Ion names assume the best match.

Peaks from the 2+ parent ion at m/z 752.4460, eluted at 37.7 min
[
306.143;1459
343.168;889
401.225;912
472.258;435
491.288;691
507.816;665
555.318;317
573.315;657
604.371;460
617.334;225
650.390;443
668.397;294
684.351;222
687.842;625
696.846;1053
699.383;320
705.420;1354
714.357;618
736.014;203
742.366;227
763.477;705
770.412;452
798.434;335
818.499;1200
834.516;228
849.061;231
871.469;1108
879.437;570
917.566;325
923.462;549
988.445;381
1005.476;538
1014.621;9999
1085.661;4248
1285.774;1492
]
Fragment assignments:
306.14 → b3
401.23 → b4-H2O
472.26 → b5-H2O
491.29 → y5
507.82 → y10^2
604.37 → y6
705.42 → y7
818.50 → y8
917.57 → y9
1014.62 → y10
1085.66 → y11
1285.77 → y13
Candidate: FASIAPVITLGSISK
How sure: 0.99
Modified residues: none
Molecular formula: C70H118N16O20
Precursor mass error: +4.4 ppm
Neutral mass: 1502.877 Da

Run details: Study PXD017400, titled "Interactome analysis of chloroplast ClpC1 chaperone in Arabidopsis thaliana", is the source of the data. Sample from Arabidopsis thaliana. Experimental condition: material: rosette leaf, StrepTactin affinity eluate. The digesting enzyme was trypsin. Mass spectrometer: Q Exactive.